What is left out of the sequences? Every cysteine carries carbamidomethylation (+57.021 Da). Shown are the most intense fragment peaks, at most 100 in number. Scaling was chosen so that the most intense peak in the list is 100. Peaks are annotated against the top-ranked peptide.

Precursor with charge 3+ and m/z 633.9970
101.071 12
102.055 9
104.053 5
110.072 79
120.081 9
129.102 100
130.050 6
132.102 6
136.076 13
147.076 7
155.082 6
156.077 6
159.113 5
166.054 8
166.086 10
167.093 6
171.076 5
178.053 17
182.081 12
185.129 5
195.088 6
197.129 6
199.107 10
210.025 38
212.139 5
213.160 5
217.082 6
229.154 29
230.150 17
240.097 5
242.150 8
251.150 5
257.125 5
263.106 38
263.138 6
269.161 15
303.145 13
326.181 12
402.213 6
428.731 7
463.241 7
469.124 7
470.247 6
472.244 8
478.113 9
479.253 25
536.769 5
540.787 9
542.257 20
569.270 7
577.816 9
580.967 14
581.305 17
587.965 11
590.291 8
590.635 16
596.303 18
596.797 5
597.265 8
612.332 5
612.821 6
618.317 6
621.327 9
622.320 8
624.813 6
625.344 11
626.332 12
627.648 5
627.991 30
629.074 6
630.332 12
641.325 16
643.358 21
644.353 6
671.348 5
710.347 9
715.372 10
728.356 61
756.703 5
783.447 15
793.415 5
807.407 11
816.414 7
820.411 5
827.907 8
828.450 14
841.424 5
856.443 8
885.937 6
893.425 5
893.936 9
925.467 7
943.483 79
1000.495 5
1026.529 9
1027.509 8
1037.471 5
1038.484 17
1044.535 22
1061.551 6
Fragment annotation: b8 943.483, Imm-H 110.072, y7 728.356, precursor-H2O+++ 627.991, y9++ 479.253, b9 1044.535, y5 542.257, internal-TK 230.150, y6 641.325, y2 269.161, b7 828.450, a1 101.071, b11++ 630.332, y3 326.181, b15-H2O++ 807.407, b6 715.372, b10-H2O++ 577.816, Imm-E 102.055, b9-H2O 1026.529, b11-H2O++ 621.327, y7-H2O 710.347, y8 856.443, b9-NH3 1027.509, b2 242.150, b8++ 472.244, b15++ 816.414, y8++ 428.731, b8-H2O++ 463.241, b8-H2O 925.467, internal-DT 217.082, internal-GH 195.088, internal-GH-CO 167.093, y1 132.102, y9-H2O++ 470.247, internal-TK-H2O 212.139, b12-NH3++ 671.348, y10++ 536.769, y2-H2O 251.150
Matches:
  QIRETSLDTKSVSEGHL | 0.99
Formula: C79H134N24O30; Theoretical neutral mass: 1898.9698 Da; Explained intensity: 46%; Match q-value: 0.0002; Observed mass: 1898.969 Da; Order not fixed by the main ion series: Q1-I2, R3-S6, S13-E14

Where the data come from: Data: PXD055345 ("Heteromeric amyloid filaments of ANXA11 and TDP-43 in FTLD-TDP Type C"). Species: Homo sapiens. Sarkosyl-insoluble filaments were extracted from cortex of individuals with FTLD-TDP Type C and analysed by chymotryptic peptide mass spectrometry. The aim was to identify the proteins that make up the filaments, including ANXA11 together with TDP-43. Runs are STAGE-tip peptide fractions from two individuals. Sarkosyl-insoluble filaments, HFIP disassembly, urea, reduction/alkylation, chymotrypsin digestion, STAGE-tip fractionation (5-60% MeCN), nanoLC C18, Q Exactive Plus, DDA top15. Sample conditions: material: prefrontal cortex, sarkosyl-insoluble filament extract; clinical group: FTLD-TDP type C; extract: sarkosyl-insoluble, chymotrypsin digest; fraction: 2. Protease for the digest: chymotrypsin. Mass spectrometer Q Exactive Plus, fragmentation HCD.